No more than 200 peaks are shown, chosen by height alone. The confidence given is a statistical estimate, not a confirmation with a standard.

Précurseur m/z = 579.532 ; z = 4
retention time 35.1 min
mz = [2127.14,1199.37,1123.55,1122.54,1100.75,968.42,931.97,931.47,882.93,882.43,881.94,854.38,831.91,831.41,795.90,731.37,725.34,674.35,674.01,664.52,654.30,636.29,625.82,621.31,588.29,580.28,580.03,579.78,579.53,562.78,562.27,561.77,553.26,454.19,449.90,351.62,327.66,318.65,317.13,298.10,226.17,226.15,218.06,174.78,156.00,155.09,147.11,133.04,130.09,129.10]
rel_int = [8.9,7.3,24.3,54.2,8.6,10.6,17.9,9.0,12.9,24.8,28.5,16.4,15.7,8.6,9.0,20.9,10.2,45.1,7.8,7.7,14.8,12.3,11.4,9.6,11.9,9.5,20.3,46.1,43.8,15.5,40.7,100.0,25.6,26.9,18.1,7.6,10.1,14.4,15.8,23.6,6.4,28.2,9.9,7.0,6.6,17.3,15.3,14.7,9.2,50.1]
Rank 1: HC(cam)GVVTAENPKPC(cam)TRSLTC(cam)K - confident
PTMs: carbamidomethylation on C2, carbamidomethylation on C13 and carbamidomethylation on C19; Molecular formula: C94H159N31O31S3; Explained intensity: 90%; Taxon: Trichoplusia ni
Assignments: 129.10 -> y1-H2O, 130.09 -> y1-NH3, 133.04 -> Imm-C(cam), 147.11 -> y1, 218.06 -> C(cam)G internal, 226.15 -> PK internal, 298.10 -> b2, 317.13 -> C(cam)GV internal, 318.65 -> b6-H2O²⁺, 327.66 -> b6²⁺, 449.90 -> y11³⁺, 454.19 -> b4, 553.26 -> b5, 561.77 -> y9²⁺, 562.27 -> y9²⁺ M+1, 562.78 -> y9²⁺ M+2, 579.53 -> precursor⁴⁺, 579.78 -> precursor⁴⁺ M+1, 580.03 -> precursor⁴⁺ M+2, 588.29 -> y15³⁺, 621.31 -> y16³⁺, 625.82 -> y10²⁺, 636.29 -> b6-H2O, 654.30 -> b6, 674.35 -> y11²⁺, 725.34 -> b7, 731.37 -> y12²⁺, 795.90 -> y13²⁺, 831.41 -> y14²⁺, 831.91 -> y14²⁺ M+1, 854.38 -> b8, 881.94 -> y15²⁺, 882.43 -> y15²⁺ M+1, 882.93 -> y15²⁺ M+2, 931.47 -> y16²⁺, 931.97 -> y16²⁺ M+1, 968.42 -> b9, 1122.54 -> y9, 1123.55 -> y9 M+1

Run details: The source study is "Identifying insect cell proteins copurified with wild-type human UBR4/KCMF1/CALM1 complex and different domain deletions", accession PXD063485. The sample under study is from Trichoplusia ni. Experimental condition: strain: High Five cells; material: purified recombinant human UBR4/KCMF1/CALM1 complex with copurified insect proteins; extract: HisTrap affinity and size-exclusion purification. Cleavage enzyme: trypsin. Acquired on Orbitrap Exploris 480 with HCD.